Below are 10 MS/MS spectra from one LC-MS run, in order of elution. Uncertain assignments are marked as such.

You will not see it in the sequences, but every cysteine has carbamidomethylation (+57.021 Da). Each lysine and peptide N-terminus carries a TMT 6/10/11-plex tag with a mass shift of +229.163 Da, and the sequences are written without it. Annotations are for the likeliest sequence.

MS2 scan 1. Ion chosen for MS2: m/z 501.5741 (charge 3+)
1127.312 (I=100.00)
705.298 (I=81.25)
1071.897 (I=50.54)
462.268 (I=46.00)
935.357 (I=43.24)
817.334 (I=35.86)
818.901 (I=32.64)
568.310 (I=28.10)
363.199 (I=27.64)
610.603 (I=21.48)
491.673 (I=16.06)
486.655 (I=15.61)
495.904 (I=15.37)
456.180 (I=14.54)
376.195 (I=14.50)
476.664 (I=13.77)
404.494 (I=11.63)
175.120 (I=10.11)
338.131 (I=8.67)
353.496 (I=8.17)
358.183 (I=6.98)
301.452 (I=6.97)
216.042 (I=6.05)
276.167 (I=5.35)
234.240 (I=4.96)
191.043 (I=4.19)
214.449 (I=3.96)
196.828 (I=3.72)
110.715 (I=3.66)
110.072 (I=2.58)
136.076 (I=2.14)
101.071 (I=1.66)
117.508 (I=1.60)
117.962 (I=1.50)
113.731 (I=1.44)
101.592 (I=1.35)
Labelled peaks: y1 at 175.120, y2 at 276.167, y3 at 363.199, y4 at 462.268, y5 at 705.298, b4 at 568.310, immonium Q at 101.071, immonium H at 110.072, immonium Y at 136.076, immonium Y(ph) at 216.042
Best candidate: HGSGTQY(+79.97)VSTR as its M+1 isotope
Certainty: 85%
Next best: none
Chemical formula: C57[13C]4H98N18[15N]O23P
Calculated mass: 1500.6925 Da
Bond coverage: 6 of 10
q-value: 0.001
Stretches of unproven order: H1-G4, T5-Q6

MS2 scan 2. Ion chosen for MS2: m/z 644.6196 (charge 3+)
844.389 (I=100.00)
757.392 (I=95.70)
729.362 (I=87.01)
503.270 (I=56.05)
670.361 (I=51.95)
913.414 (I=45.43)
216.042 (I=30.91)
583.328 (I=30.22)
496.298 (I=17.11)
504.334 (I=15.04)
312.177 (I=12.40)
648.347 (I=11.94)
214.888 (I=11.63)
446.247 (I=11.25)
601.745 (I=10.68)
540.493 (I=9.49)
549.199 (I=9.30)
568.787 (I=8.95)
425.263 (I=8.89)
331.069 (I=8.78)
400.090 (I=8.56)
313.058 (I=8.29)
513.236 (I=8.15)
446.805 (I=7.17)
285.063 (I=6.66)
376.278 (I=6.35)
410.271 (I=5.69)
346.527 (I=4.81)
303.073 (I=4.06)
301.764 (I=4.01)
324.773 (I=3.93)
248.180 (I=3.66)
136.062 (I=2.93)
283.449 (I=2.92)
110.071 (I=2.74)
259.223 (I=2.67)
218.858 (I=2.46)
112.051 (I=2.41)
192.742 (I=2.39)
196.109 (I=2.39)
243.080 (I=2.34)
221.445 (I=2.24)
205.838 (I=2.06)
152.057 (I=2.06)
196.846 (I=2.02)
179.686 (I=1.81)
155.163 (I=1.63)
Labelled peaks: y2 at 312.177, y3 at 425.263, y4 at 496.298, y5 at 583.328, y6 at 670.361, y7 at 757.392, y10++ at 601.745, b2 at 446.247, b3 at 503.270, b5 at 729.362, b6 at 844.389, b7-H2O at 913.414, internal SY(+79.97)-CO at 303.073, internal SY(+79.97)-H2O at 313.058, internal SY(+79.97) at 331.069, immonium H at 110.071, immonium Y(ph) at 216.042
Best candidate: DTGPEDSY(+79.97)SSSAIHR as its M+1 isotope
Certainty: 65%
Next best: DTGPEDS(+79.97)YSSSAIHR as its M+1 isotope [30%]
The fragments leave the site open.

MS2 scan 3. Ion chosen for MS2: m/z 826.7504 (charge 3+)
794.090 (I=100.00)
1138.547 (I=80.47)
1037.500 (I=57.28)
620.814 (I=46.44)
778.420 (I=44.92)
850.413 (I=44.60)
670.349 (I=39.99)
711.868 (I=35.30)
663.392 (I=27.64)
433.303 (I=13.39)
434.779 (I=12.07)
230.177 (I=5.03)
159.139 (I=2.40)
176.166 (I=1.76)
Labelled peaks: y2 at 433.303, y4 at 663.392, y5 at 778.420, y8 at 1037.500, y9 at 1138.547, b4++ at 434.779, b6++ at 620.814, b7++ at 670.349, b11++ at 850.413, b8-H2O++ at 711.868
Best candidate: SKGHY(+79.97)EVTGSDDETGK as its M+1 isotope
Certainty: 90%
Next best: none
Chemical formula: C94[13C]12H169N23[15N]3O39P
Calculated mass: 2476.2091 Da
Bond coverage: 7 of 15
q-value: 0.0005
Stretches of unproven order: S1-H4, Y5-E6, G9-D11, E13-T14, G15-K16

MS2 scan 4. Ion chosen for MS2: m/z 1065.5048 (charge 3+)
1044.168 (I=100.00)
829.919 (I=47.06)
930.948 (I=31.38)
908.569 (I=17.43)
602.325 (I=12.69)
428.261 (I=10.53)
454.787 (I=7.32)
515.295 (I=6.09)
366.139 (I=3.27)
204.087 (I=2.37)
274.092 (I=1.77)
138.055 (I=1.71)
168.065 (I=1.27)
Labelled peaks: y4 at 428.261, y5 at 515.295, y6 at 602.325, b4 at 908.569, b4++ at 454.787, b11++ at 829.919, b13++ at 930.948
Best candidate: SYKAPYTCGGDSDQY(+79.97)VLM(+15.99)SSPVGR as its M+2 isotope
Certainty: 85%
Next best: none
Chemical formula: C129[13C]8H213N32[15N]2O47PS2
Calculated mass: 3191.4710 Da
Bond coverage: 6 of 23
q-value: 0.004
Stretches of unproven order: S1-A4, P5-D11, S12-D13, Q14-M18, P21-R24

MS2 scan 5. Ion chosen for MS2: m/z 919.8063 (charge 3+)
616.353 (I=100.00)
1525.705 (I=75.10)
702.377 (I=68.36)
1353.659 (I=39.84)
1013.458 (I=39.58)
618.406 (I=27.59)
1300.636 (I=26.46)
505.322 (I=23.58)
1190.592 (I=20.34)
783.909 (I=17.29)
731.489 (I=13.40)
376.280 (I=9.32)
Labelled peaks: y1 at 376.280, y2 at 505.322, y3 at 618.406, y4 at 731.489, y7 at 1190.592, y8 at 1353.659, y10 at 1525.705, b7++ at 616.353, b9++ at 702.377, b10++ at 783.909, b13++ at 1013.458
Best candidate: TTKTPEDGDYSY(+79.97)EIIEK as its M+1 isotope
Certainty: 90%
Next best: none
Chemical formula: C111[13C]12H194N22[15N]3O43P
Calculated mass: 2755.3814 Da
Bond coverage: 7 of 16
Stretches of unproven order: T1-D7, G8-D9, S11-E13

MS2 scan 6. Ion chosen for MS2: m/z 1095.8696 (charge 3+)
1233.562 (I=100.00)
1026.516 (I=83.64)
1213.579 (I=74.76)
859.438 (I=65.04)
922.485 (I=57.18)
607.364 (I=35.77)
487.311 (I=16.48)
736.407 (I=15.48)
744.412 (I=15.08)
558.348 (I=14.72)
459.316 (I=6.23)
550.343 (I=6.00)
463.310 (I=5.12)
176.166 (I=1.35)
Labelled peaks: y2 at 463.310, y3 at 550.343, y4 at 607.364, y5 at 736.407, y6 at 922.485, y14++ at 1026.516, y17++ at 1213.579, b3 at 487.311, b4 at 558.348, b6 at 744.412, b7 at 859.438, b10 at 1233.562, a3 at 459.316
Best candidate: TGVAGEDMQDNSGTY(+79.97)GKIWEGSSK as its M+1 isotope
Certainty: 45%
Next best: TGVAGEDMQDNS(+79.97)GTYGKIWEGSSK as its M+1 isotope [30%]; TGVAGEDMQDNSGT(+79.97)YGKIWEGSSK as its M+1 isotope [15%]
The fragments leave the site open.

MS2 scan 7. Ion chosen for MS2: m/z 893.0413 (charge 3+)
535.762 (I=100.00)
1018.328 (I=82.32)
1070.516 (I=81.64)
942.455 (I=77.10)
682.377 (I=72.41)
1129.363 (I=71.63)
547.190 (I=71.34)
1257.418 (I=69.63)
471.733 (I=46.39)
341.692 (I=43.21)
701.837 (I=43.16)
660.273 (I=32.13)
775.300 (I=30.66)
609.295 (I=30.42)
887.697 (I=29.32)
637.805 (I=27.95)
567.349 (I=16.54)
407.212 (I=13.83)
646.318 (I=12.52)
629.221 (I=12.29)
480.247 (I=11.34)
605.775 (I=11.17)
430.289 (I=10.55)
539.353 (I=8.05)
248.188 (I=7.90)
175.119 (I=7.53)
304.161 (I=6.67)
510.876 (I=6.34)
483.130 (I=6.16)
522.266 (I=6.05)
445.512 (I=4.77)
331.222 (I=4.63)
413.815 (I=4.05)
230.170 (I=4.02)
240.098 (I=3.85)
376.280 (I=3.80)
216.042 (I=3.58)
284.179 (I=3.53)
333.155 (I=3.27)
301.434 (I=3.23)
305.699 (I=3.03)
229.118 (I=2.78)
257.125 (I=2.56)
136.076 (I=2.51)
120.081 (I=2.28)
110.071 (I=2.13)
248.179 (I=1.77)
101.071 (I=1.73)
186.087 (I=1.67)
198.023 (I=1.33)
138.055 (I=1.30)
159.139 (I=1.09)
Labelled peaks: y1 at 175.119, y2 at 304.161, y3 at 547.190, y4 at 660.273, y5 at 775.300, y6 at 1018.328, b1 at 331.222, b2 at 430.289, b3 at 567.349, b3++ at 284.179, b4 at 682.377, b4++ at 341.692, b5++ at 407.212, b6 at 942.455, b6++ at 471.733, b7 at 1070.516, b7++ at 535.762, b8++ at 609.295, b9++ at 637.805, b10++ at 701.837, y7-NH3 at 1129.363, y8-NH3 at 1257.418, y8-NH3++ at 629.221, a3 at 539.353, internal GQ at 186.087, internal DI at 229.118, internal QQ at 257.125, internal QFG at 333.155, immonium Q at 101.071, immonium H at 110.071, immonium F at 120.081, immonium Y at 136.076, immonium Y(ph) at 216.042, cleaved tag at 230.170
Best candidate: TVHDMEQFGQQQY(+79.97)DIY(+79.97)ER as its M+1 isotope
Certainty: 98%
Next best: none
Chemical formula: C107[13C]4H165N28[15N]O42P2S
Calculated mass: 2675.0967 Da
Bond coverage: 16 of 17
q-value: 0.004
Stretches of unproven order: none

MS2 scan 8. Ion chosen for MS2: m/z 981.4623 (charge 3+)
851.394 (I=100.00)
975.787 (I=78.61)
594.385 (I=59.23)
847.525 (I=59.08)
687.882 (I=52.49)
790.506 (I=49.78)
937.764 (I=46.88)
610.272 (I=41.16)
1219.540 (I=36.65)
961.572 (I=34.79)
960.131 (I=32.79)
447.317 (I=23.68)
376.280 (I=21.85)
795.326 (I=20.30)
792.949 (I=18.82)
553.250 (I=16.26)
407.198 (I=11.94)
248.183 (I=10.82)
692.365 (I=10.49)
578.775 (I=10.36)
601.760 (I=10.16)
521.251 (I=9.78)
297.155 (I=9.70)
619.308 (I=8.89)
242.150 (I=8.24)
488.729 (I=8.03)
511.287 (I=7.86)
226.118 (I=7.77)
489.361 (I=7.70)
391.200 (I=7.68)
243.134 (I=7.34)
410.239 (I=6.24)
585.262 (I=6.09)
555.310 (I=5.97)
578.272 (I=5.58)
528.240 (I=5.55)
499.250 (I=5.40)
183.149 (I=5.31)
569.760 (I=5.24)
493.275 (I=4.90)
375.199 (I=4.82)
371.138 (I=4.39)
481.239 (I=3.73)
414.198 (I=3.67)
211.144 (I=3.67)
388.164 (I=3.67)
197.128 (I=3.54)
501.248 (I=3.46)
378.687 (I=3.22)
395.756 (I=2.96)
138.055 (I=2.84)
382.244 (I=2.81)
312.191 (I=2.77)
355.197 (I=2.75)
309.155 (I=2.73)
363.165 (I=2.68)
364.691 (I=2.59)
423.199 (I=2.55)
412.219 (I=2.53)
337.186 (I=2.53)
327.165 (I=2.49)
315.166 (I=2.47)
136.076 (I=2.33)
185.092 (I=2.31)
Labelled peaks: y3 at 391.200, b3 at 619.308, b4++ at 378.687, b5++ at 407.198, b6++ at 488.729, b7++ at 553.250, b8 at 1219.540, b8++ at 610.272, y2-H2O at 242.150, y2-NH3 at 243.134, y4-H2O at 501.248, b3-CH4SO at 555.310, b4-CH4SO at 692.365, b8-NH3++ at 601.760, immonium Y at 136.076
Best candidate: M(+15.99)QNHGYENPTY(+79.97)KYLEQMQI as its M+1 isotope
Certainty: 45%
Next best: M(+15.99)QNHGYENPTYKY(+79.97)LEQMQI as its M+1 isotope [30%]; M(+15.99)QNHGYENPT(+79.97)YKYLEQMQI as its M+1 isotope [10%]
The fragments leave the site open.

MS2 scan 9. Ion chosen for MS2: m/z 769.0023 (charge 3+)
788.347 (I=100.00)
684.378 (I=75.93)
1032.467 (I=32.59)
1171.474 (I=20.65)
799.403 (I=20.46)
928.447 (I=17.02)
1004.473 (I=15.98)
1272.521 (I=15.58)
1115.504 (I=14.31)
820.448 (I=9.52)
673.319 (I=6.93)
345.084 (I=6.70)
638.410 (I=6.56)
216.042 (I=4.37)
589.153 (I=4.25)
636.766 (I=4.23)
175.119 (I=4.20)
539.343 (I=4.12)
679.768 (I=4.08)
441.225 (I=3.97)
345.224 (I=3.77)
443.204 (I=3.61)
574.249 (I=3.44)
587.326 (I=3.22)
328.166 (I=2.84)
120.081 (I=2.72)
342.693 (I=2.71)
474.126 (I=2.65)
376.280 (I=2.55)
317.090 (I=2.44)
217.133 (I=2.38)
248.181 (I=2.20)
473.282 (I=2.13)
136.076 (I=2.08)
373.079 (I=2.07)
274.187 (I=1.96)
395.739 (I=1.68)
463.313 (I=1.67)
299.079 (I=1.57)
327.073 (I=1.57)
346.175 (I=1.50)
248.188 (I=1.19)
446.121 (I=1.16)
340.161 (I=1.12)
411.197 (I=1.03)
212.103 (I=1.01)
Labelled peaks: y1 at 175.119, y2 at 274.187, y3 at 345.224, y4 at 473.282, y5 at 587.326, y6 at 684.378, y6++ at 342.693, y7 at 799.403, y8 at 928.447, y9 at 1171.474, y10 at 1272.521, y10++ at 636.766, b2 at 574.249, b3 at 673.319, b4 at 788.347, b6 at 1032.467, b7-H2O at 1115.504, a6 at 1004.473, internal PN at 212.103, internal TY(+79.97)-CO at 317.090, internal TY(+79.97)-H2O at 327.073, internal PFT-H2O at 328.166, internal PNQ at 340.161, internal TY(+79.97) at 345.084, internal PFT at 346.175, internal Y(+79.97)E at 373.079, internal PNQA at 411.197, internal TY(+79.97)E at 474.126, internal TY(+79.97)ED at 589.153, immonium F at 120.081, immonium Y at 136.076, immonium Y(ph) at 216.042
Best candidate: TY(+79.97)VDPFTY(+79.97)EDPNQAVR as its M+1 isotope
Certainty: 98%
Next best: none
Chemical formula: C94[13C]4H145N22[15N]O37P2
Calculated mass: 2302.9752 Da
Bond coverage: 13 of 15
Stretches of unproven order: T1-Y2, P5-F6

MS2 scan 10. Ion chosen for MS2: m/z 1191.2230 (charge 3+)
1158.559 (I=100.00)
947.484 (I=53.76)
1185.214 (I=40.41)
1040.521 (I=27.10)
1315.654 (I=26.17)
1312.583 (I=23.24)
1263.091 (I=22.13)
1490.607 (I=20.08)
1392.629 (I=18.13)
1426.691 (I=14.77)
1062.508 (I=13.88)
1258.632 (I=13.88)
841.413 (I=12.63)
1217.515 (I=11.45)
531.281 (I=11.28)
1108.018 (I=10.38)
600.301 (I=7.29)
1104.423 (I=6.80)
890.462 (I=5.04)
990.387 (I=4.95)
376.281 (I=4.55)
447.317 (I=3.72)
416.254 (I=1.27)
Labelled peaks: y1 at 376.281, y2 at 447.317, y5 at 890.462, y6 at 947.484, y7 at 1062.508, y9 at 1258.632, y10 at 1315.654, y13++ at 841.413, y17++ at 1040.521, b1 at 416.254, b2 at 531.281, b5 at 990.387, b6 at 1104.423, b7 at 1217.515, b10 at 1490.607, y11-NH3 at 1426.691, b3-H3PO4 at 600.301, b10-H3PO4 at 1392.629, b21-H3PO4++ at 1263.091
Best candidate: WDS(+79.97)YENLSADGEVLHTQGPVDGSLY(+79.97)AK as its M+2 isotope
Certainty: 90%
Next best: WDSY(+79.97)ENLSADGEVLHTQGPVDGSLY(+79.97)AK as its M+2 isotope [10%]
The fragments leave the site open.
Chemical formula: C146[13C]8H233N35[15N]2O56P2
Calculated mass: 3568.6206 Da
Bond coverage: 14 of 26
Stretches of unproven order: S3-E5, S8-D10, G11-L14, H15-Q17, P19-V20, S23-Y25

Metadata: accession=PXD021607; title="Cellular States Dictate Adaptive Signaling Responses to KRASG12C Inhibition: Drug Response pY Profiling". Sample species: Homo sapiens. Cells lysed in denaturing buffer, reduced/alkylated, trypsin digested, desalted; anti-phosphotyrosine (pY-1000) immunoprecipitation, TMT labelling, IMAC enrichment; nanoLC-MS/MS on Q Exactive HF-X with TMT quantification. Sample details: material: KRAS G12C lung cancer cell lines; genotype: KRAS G12C; extract: phosphotyrosine peptide enrichment (anti-pY-1000 and IMAC). The enzyme used for digestion was trypsin.